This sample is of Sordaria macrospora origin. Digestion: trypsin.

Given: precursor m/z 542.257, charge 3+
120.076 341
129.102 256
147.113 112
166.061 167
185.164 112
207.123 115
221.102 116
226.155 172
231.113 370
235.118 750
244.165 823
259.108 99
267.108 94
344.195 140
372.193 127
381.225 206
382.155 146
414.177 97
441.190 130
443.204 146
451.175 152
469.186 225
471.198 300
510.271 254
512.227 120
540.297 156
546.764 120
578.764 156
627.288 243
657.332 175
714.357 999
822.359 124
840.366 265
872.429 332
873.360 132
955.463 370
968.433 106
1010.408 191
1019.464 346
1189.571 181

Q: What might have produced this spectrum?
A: (pyro)-QFLPHM(ox)SAGFEHPK (confidence 99%)

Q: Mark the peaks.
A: 714.357 [y(6)]; 244.165 [y(2)]; 235.118 [int PH]; 231.113 [a(2)]; 955.463 [y(9)-CH4SO]; 1019.464 [y(9)]; 872.429 [y(8)]; 471.198 [int GFEH]; 840.366 [b(7)]; 129.102 [y(1)-H2O]; 510.271 [y(4)]; 627.288 [y(11)++]; 469.186 [int PHM(ox)S]; 381.225 [y(3)]; 1189.571 [y(11)-CH4SO]; 657.332 [y(5)]; 226.155 [y(2)-H2O]; 578.764 [y(10)++]; 382.155 [int PHM(ox)]; 344.195 [a(3)]; 372.193 [b(3)]; 822.359 [b(7)-H2O]; 546.764 [y(10)-CH4SO++]; 207.123 [int PH-CO]; 147.113 [y(1)]; 968.433 [b(9)]; 259.108 [b(2)]; 414.177 [int FEH]; 267.108 [int EH]

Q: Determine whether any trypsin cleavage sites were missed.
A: None present.